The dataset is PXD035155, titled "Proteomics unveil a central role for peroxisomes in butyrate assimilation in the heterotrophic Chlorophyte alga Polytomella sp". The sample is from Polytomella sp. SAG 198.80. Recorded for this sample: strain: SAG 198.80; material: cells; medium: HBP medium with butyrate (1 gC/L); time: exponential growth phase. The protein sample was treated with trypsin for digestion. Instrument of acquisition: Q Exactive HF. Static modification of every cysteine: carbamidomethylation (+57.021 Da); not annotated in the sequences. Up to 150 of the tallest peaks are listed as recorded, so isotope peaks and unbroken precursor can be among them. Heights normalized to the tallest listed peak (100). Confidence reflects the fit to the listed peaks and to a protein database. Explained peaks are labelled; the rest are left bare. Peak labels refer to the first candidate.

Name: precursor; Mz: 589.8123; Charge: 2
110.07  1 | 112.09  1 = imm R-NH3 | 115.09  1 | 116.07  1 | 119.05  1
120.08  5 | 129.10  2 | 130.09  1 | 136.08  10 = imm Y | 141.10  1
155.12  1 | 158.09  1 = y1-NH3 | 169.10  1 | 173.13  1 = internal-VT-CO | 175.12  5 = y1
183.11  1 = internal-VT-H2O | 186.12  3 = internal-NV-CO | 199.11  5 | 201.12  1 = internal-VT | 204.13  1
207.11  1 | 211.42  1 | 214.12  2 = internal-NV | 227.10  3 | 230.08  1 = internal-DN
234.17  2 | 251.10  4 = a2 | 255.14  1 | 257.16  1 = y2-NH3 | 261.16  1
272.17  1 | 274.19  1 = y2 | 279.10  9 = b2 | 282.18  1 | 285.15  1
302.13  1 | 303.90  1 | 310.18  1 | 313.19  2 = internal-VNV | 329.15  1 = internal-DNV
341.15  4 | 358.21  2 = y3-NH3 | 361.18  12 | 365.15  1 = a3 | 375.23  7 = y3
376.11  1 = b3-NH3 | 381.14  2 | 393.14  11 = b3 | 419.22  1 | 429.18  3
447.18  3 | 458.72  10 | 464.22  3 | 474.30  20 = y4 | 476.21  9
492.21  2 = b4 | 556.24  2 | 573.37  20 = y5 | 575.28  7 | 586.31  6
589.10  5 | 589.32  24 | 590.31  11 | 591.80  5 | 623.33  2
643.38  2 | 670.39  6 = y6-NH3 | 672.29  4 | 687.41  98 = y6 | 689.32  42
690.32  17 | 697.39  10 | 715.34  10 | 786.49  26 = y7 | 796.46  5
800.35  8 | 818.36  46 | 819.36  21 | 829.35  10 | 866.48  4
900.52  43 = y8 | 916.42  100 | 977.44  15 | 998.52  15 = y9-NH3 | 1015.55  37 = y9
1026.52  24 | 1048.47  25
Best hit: YDNVNVVTVR
Conf.: near certain, 99%
PTMs: none | Precursor mass error: +0.8 ppm | Explained intensity: 41% | Protein match: Isopropylmalate dehydrogenase-like domain-containing protein (PPAR00522_LOCUS17778, A0A7S0VFD1) | Location: 134-143